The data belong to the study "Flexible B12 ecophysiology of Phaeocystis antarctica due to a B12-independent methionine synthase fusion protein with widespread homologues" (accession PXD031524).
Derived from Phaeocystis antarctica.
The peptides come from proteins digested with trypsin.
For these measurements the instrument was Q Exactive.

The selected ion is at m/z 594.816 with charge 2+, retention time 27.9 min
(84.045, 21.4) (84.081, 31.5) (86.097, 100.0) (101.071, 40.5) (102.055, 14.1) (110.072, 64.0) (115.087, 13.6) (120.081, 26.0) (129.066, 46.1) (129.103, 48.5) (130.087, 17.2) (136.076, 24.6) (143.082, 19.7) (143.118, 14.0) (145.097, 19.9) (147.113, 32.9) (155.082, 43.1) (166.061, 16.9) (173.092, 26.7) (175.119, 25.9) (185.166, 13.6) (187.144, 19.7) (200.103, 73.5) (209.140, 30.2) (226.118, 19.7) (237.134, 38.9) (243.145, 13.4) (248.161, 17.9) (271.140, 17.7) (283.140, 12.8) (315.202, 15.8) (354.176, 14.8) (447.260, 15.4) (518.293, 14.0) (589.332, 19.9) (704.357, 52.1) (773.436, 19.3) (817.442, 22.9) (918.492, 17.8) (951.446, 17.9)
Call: GAAATIDAAAQTK - 0.99
PTMs: none; Molecular formula: C49H85N15O19; Calculated mass: 1187.6146 Da; Explained intensity: 66%; Bond coverage: 10 of 12; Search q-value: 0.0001; Taxon: Phaeocystis antarctica; Residues the ladder does not order: G1-A2, A10-Q11
Matched peaks:
ion	m/z
immonium Q-NH3	84.045
immonium K-NH3	84.081
immonium L/I	86.097
a2	101.071
int. AA-CO	115.087
b2	129.066
y1-H2O	129.103
y1-NH3	130.087
int. AA	143.082
int. AT-CO	145.097
y1	147.113
int. AT-H2O	155.082
int. AT	173.092
b3	200.103
a4	243.145
y2	248.161
b4	271.140
b5-H2O	354.176
y4	447.260
y5	518.293
y6	589.332
y7	704.357
y8	817.442
y9	918.492